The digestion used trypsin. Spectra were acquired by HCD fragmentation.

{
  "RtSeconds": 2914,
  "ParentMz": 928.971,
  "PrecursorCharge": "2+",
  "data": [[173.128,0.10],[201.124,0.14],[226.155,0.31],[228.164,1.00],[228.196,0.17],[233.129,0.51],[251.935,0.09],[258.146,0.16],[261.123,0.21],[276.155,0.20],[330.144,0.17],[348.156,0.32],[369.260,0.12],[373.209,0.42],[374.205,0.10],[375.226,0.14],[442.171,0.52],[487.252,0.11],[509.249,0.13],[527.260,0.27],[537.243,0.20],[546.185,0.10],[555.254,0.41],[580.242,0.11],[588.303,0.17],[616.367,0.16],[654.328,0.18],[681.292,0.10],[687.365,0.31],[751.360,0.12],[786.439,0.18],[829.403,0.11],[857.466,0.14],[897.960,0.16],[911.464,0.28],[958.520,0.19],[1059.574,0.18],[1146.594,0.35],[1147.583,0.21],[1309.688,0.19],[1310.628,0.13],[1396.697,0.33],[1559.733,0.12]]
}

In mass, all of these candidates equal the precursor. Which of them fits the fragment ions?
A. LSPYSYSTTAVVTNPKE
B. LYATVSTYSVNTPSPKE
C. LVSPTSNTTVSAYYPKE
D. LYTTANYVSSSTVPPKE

Candidate A. For the b and y ions, the match counts are 14 for A, 2 for B, 2 for C and 3 for D.

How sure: high
Peak assignments:
- y2 +KE, 276.155
- y3 +P, 373.209
- y4 +N, 487.252
- y5 +T, 588.303
- y6 +V, 687.365
- y7 +V, 786.439
- y8 +A, 857.466
- y9 +T, 958.520
- y10 +T, 1059.574
- y11 +S, 1146.594
- y12 +Y, 1309.688
- y13 +S, 1396.697
- y14 +Y, 1559.733
- b2 +LS, 201.124
- y2-18, 258.146
- a2, 173.128
- internal SPY-18, 330.144
- internal SPY, 348.156